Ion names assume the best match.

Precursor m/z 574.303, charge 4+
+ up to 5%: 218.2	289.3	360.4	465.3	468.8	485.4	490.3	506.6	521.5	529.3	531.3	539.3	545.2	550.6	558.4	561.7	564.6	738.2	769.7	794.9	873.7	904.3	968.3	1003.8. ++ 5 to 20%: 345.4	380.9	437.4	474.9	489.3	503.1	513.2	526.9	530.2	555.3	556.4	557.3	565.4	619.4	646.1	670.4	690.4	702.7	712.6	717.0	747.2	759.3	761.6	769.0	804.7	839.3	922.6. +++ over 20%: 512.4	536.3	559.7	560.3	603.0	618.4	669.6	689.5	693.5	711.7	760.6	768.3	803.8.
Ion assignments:
- 218.2: y2
- 289.3: y3
- 360.4: y4
- 489.3: y5
- 618.4: y6
- 689.5: y7
- 345.4: y7++
- 760.6: y8
- 873.7: y9
- 711.7: b12++
- 768.3: b13++
- 512.4: b13+++
- 803.8: b14++
- 536.3: b14+++
- 839.3: b15++
- 968.3: b17++
- 1003.8: b18++
- 669.6: b18+++
- 693.5: b19+++
- 717.0: b20+++
- 380.9: y8++ or b6-H2O++
- 646.1: b11-H2O++ or b17+++
- 490.3: y5 isotope
- 619.4: y6 isotope
- 690.4: y7 isotope
- 761.6: y8 isotope
Possible sequences:
* [+57.0215]-VLEELHKAEDSLLAAEEAAAK (0.15)
* VLE[+57.0215]ELHKAEDSLLAAEEAAAK (0.15)
* VLEE[+57.0215]LHKAEDSLLAAEEAAAK (0.15)
* VLEELH[+57.0215]KAEDSLLAAEEAAAK (0.10)
These differ only in where the modification sits.
Observed mass: 2293.183 Da

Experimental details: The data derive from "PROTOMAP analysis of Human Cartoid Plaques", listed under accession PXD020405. Sample from Homo sapiens. Recorded for this sample: material: carotid atherosclerotic plaque tissue; clinical group: carotid atherosclerosis; method: SDS-PAGE in-gel tryptic digest, label-free LC-MS/MS; fraction: gel band 14. Enzyme: trypsin. The fragmentation method was CID. Fragments were measured at unit resolution, so match them within 0.5 m/z.